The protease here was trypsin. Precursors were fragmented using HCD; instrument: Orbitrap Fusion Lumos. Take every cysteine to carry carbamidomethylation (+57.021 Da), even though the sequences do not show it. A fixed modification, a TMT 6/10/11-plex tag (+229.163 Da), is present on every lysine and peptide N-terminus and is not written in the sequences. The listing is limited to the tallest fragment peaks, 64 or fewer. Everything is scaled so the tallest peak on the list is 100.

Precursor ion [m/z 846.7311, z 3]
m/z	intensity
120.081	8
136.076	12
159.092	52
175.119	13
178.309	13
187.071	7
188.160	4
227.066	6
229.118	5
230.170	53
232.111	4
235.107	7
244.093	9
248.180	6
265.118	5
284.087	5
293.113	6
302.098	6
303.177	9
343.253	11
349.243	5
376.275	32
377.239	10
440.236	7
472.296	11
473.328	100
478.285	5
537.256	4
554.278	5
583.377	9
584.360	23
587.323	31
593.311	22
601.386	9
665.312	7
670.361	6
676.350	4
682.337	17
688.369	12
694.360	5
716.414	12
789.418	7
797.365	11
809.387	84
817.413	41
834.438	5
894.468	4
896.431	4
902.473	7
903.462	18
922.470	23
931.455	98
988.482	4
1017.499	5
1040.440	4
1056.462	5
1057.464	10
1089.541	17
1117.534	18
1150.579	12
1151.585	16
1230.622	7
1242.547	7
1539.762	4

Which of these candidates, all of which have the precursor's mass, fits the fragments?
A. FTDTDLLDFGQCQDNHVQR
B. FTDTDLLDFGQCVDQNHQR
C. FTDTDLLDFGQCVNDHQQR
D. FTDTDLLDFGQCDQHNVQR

The answer is B.

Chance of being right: 99%
Annotation: 120.081: immonium F; 175.119: y1; 230.170: intact tag; 303.177: y2; 349.243: a1; 377.239: b1; 440.236: y3; 478.285: b2; 537.256: y4-NH3; 554.278: y4; 593.311: b3; 665.312: y5-NH3; 676.350: b4-H2O; 682.337: y5; 694.360: b4; 797.365: y6; 809.387: b5; 896.431: y7; 922.470: b6; 1056.462: y8; 1150.579: b8; 1151.585: b8 13C